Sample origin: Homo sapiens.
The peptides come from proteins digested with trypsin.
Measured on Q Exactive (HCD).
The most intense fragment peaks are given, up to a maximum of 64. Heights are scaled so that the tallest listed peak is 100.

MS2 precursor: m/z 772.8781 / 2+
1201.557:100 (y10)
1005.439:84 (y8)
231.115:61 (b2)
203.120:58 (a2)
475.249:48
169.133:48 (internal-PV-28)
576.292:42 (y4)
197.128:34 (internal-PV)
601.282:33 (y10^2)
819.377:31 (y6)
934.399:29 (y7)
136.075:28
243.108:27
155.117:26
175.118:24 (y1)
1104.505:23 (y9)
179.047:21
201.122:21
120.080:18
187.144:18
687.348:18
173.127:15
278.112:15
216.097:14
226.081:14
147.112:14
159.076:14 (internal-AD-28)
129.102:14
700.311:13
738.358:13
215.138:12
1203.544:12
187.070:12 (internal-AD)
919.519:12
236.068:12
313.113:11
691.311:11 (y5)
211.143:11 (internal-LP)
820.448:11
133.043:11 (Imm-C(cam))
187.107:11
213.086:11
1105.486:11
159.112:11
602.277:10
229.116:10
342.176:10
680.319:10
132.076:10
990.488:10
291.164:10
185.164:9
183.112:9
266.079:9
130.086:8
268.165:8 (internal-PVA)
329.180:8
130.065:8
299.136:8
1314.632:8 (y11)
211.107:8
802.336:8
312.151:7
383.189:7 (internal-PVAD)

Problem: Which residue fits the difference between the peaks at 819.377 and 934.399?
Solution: The difference is 115.022, which corresponds to aspartate (D), residue mass 115.027.

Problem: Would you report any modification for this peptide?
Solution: Yes. The peptide carries the following: carbamidomethylation on C11.

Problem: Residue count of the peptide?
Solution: 13 residues long.

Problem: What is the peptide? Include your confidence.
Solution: VMLPVADQDQC[Carbamidomethyl]IR [confident]

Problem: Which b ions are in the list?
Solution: b2.